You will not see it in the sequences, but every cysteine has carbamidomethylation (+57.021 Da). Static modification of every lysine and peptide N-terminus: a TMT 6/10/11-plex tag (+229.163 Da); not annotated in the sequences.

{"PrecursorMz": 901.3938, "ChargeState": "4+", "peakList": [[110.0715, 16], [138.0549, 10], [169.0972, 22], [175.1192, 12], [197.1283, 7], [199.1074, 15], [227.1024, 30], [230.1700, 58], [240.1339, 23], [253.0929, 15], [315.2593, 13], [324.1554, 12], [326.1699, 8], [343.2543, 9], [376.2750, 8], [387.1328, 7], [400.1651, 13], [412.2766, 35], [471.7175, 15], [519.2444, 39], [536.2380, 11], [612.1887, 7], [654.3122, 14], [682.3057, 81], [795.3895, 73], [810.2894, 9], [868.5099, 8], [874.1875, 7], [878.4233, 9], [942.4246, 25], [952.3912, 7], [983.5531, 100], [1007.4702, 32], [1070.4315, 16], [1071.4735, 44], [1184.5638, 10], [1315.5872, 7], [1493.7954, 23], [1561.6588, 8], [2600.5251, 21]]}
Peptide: CEYLM(+15.99)ELMTPAACPEPPPEAPTEDDHDEL
Probability correct: 90%
Alternative assignments: none close
PTMs: oxidation on M5
Theoretical neutral mass: 3601.5448 Da
Precursor mass error: +0.4 ppm
Explained intensity: 55%
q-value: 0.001
Species: Homo sapiens
Order not fixed by the main ion series: C1-E2, T9-E15, P16-A20, P21-L29
Matched peaks:
* 1070.4315 = y(9)
* 1561.6588 = y(14)
* 519.2444 = b(2)
* 682.3057 = b(3)
* 795.3895 = b(4)
* 942.4246 = b(5)
* 1071.4735 = b(6)
* 1184.5638 = b(7)
* 1315.5872 = b(8)
* 878.4233 = b(5)-CH4SO
* 1007.4702 = b(6)-CH4SO
* 654.3122 = a(3)
* 240.1339 = int(PAA)
* 324.1554 = int(PEP)
* 387.1328 = int(CPE)
* 400.1651 = int(PAAC)
* 110.0715 = H immonium
* 230.1700 = whole tag

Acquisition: Sample species: Homo sapiens. Conditions of this sample: strain: hiPSC-derived retinal pigment epithelium (from IMR-90 fibroblast iPSCs); material: cells. Digestion was done with trypsin. Instrument: Q Exactive. Multiply charged fragments may be listed at their singly charged m/z, since the data were charge-deconvoluted.